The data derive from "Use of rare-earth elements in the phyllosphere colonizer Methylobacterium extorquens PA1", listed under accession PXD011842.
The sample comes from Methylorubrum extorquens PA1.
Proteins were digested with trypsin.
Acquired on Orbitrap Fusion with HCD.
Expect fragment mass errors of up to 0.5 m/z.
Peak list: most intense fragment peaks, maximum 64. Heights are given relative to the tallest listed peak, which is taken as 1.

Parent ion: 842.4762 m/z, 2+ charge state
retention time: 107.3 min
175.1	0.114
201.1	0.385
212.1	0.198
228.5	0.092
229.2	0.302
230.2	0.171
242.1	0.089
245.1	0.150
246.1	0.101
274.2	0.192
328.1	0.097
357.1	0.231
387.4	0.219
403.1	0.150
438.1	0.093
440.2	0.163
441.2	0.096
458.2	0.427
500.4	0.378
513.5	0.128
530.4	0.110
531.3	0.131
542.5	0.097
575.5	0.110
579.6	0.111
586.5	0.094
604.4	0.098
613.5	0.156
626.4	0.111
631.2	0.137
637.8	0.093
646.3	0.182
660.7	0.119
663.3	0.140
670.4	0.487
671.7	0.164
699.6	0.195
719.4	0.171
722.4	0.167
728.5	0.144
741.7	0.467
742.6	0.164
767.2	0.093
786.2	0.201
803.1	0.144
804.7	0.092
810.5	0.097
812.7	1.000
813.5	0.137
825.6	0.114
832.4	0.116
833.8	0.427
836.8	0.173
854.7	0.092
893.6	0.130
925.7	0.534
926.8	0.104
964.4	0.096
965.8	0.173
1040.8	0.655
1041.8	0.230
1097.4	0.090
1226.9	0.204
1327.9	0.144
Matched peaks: y1 (175.1), y2 (274.2), y3 (387.4), y4 (500.4), y5 (613.5), y6 (670.4), y7 (741.7), y8 (812.7), y9 (925.7), y10 (1040.8), y11 (1226.9), y12 (1327.9), y13++ (728.5), b2 (229.2), b3 (357.1), b4 (458.2), b4-H2O (440.2), b5-H2O (626.4), a2 (201.1), precursor-H2O++ (833.8), y7 isotope (742.6), y8 isotope (813.5), y9 isotope (926.8), y10 isotope (1041.8)
Ranked matches:
  DLQTWDIAAGIILVR [high, 99%]
Modifications: none; Molecular formula: C77H126N20O22; Explained intensity: 59%; Bond coverage: 13 of 14; Observed mass: 1682.938 Da